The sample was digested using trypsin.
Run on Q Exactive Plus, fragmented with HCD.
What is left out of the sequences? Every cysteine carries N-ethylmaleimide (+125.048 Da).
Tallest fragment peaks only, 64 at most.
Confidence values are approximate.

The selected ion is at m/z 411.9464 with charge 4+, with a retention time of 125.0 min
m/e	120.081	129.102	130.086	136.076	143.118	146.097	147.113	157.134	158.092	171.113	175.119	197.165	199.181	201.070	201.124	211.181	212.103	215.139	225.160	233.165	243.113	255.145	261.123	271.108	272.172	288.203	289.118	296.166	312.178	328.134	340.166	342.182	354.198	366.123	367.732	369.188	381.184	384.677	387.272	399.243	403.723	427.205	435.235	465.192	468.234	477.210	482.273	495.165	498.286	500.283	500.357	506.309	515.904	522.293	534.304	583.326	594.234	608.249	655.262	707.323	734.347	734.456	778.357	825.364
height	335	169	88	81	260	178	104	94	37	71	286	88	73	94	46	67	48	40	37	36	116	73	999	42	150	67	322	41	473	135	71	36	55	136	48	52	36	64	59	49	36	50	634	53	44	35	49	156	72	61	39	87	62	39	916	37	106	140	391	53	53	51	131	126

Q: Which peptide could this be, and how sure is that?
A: VCHELIGICDHR
Reliability: high, 99%

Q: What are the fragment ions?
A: y1 at 175.119, y2 at 312.178, y3 at 427.205, y4 at 655.262, y5^2+ at 384.677, y6 at 825.364, y11^3+ at 515.904, b2 at 328.134, b3 at 465.192, b4 at 594.234, b5 at 707.323, y1-17 at 158.092, int. CHE at 495.165, int. CHEL at 608.249

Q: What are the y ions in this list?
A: y1, y2, y3, y4, y5, y6 and y11.

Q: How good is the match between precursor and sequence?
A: Error +1.0 ppm vs. calculated m/z 411.9460.

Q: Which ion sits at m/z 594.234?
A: m/z 594.234 is identified as b4, representing the first 4 residues (VCHE), charge 1+.

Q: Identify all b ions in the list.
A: b2, b3, b4 and b5.